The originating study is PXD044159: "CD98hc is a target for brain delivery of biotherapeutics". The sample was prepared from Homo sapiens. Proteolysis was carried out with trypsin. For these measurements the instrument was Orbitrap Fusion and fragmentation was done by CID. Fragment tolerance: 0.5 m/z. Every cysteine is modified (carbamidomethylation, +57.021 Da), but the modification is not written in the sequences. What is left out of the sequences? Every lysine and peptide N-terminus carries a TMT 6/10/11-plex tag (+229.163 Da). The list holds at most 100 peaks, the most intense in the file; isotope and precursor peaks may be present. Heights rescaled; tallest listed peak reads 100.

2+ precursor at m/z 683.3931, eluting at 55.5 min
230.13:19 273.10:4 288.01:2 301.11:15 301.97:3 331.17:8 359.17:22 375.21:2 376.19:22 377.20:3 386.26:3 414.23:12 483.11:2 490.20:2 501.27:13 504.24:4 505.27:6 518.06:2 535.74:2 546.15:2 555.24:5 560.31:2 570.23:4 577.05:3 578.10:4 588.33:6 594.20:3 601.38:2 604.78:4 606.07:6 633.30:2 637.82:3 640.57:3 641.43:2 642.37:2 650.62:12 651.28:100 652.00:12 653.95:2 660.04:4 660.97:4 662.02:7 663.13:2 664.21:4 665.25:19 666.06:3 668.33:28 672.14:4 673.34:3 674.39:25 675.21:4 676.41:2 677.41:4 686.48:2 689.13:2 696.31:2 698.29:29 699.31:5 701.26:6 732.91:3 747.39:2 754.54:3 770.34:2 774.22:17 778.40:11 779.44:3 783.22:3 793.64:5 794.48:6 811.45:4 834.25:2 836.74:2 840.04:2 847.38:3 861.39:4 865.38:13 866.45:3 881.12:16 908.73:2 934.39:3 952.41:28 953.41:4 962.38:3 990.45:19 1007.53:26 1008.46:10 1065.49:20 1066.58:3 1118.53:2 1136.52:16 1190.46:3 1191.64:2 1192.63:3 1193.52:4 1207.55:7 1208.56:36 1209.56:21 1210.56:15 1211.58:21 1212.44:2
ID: ALSSLCEK (high, 99%)
Modified residues: only the fixed ones | Molecular formula: C53[13C]8H106N12[15N]2O18S | Precursor error: -1.7 ppm | Intensity explained: 32% | Cleavages seen: 7 of 7 | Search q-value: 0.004 | Protein match: Laminin subunit beta-2 (LAMB2, P55268) | Species: Homo sapiens | Neutral mass: 1364.772 Da | Residues the ladder does not order: none
Annotation: y1 +K (376.19) | y2 +E (505.27) | y3 +C (665.25) | y4 +L (778.40) | y5 +S (865.38) | y6 +S (952.41) | y7 +L (1065.49) | b1 +A (301.11) | b2 +L (414.23) | b3 +S (501.27) | b4 +S (588.33) | b6 +LC (861.39) | b7 +E (990.45) | y1-NH3 (359.17) | y5-H2O (847.38) | y6-H2O (934.39) | b4-H2O (570.23) | a1 (273.10) | a2 (386.26) | a4 (560.31) | prec-H2O++ (674.39) | y1 isotope (377.20) | y3 isotope (666.06) | y4 isotope (779.44) | y5 isotope (866.45) | y6 isotope (953.41) | y7 isotope (1066.58)